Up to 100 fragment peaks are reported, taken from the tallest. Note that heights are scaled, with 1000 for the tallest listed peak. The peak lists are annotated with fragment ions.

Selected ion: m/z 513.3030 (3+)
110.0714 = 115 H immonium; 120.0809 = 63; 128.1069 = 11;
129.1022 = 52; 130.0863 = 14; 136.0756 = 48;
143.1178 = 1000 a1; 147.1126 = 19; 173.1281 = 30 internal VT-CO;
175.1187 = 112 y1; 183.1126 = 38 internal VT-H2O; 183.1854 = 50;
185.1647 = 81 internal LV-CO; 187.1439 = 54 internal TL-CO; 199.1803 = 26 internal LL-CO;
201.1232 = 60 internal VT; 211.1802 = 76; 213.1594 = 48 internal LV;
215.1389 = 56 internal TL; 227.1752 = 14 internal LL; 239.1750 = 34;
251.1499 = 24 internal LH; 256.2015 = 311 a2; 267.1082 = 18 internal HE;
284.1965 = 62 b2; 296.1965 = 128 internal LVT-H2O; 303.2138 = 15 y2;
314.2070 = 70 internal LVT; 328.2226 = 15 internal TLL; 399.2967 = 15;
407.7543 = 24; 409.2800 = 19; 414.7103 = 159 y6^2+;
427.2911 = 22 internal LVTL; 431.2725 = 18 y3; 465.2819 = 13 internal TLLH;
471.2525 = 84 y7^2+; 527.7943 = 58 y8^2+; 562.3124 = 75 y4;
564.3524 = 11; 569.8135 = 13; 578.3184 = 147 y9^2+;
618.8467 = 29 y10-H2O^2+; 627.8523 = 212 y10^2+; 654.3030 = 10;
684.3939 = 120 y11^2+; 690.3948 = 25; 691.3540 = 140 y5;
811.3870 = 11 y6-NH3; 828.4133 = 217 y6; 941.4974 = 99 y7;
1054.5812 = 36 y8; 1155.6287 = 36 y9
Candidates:
1. [Carbamidomethyl]-ILVTLLHEMQKR	high, 85%
Formula: C68H120N20O18S
Calculated monoisotopic mass: 1536.8810 Da
Mass error: +4.0 ppm
Share of listed intensity explained: 89%
Bond coverage: 11 of 11
Order taken from the database: none

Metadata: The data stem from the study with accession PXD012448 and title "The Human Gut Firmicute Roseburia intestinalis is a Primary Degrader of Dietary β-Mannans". Biological source: Roseburia intestinalis L1-82. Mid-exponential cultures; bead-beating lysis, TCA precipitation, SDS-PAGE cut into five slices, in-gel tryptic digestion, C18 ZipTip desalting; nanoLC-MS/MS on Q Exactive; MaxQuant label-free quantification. Sample conditions: strain: L1-82; genome: PRJNA30005; medium: YCFA with 0.5% glucose; time: mid-exponential phase. The sample was digested using trypsin. The measurements used Q Exactive as the mass spectrometer and HCD for fragmentation.